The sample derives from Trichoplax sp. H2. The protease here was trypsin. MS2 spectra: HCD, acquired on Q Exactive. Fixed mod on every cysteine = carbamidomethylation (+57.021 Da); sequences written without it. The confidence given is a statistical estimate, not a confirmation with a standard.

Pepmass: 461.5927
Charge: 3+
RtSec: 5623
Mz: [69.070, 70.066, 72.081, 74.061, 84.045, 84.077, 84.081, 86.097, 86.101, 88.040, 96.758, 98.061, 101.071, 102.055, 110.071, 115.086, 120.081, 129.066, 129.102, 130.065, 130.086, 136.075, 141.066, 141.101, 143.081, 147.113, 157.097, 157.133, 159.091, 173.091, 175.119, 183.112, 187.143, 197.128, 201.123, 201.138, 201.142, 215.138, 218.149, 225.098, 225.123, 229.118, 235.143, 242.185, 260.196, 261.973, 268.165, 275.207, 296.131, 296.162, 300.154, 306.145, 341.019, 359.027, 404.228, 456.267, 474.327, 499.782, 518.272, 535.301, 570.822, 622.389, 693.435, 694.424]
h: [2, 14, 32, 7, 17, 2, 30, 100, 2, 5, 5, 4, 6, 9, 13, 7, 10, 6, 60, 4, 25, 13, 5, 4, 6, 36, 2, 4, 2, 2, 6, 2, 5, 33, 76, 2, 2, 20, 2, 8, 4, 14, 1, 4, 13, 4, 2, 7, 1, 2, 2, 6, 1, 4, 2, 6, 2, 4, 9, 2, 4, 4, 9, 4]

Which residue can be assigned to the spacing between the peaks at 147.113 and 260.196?
The residue mass of leucine or isoleucine (L/I) is 113.084, which matches the gap of 113.083.

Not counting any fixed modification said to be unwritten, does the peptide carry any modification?
Negative.

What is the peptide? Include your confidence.
ELAASHSNVTIIK [99%]

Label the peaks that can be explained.
86.10 imm(L/I), 201.12 int VT, 129.10 y1-H2O+, 147.11 y1+, 72.08 imm(V), 84.08 imm(K-NH3), 130.09 y1-NH3+, 215.14 a2+, 84.05 imm(E-H2O), 110.07 imm(H), 260.20 y2+, 102.06 a1+, 225.10 int SH, 74.06 y1++, 115.09 int AA-CO, 143.08 int AA, 456.27 y8++, 187.14 y3++, 499.78 y9++, 570.82 y11++, 225.12 b2-H2O+, 242.19 y2-H2O+, 296.16 b3-H2O+, 535.30 y10++, 183.11 int VT-H2O, 474.33 y4+

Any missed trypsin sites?
No missed cleavages.

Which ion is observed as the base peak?
m/z 86.097, ion imm(L/I), the immonium ion of leucine or isoleucine.

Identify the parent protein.
Uncharacterized protein (TRIADDRAFT_37770, B3RWQ8, Trichoplax adhaerens), residues 52 to 64.

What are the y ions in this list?
y1, y2, y3, y4, y8, y9, y10 and y11.